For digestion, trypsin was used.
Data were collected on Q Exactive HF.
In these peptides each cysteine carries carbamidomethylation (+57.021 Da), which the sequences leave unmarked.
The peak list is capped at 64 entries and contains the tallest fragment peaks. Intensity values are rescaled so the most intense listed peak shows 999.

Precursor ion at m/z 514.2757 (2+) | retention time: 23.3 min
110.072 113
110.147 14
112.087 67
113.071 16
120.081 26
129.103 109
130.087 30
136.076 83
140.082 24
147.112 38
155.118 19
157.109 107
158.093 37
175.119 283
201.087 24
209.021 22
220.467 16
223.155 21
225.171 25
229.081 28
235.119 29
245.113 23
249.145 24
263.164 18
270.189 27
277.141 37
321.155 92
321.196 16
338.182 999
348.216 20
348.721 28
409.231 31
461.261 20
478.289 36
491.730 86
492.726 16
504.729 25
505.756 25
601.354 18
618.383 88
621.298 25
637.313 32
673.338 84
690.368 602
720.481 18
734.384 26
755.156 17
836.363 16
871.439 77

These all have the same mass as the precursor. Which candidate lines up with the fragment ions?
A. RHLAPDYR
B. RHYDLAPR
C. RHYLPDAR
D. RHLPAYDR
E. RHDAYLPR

Answer: A, RHLAPDYR.

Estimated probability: 99%
Identified fragments:
110.072  imm H
112.087  imm R-NH3
136.076  imm Y
157.109  y1-H2O
158.093  y1-NH3
175.119  y1
277.141  b2-NH3
321.155  y2-NH3
338.182  y2
461.261  b4-NH3
478.289  b4
621.298  y5
673.338  b6-NH3
690.368  b6
734.384  y6
871.439  y7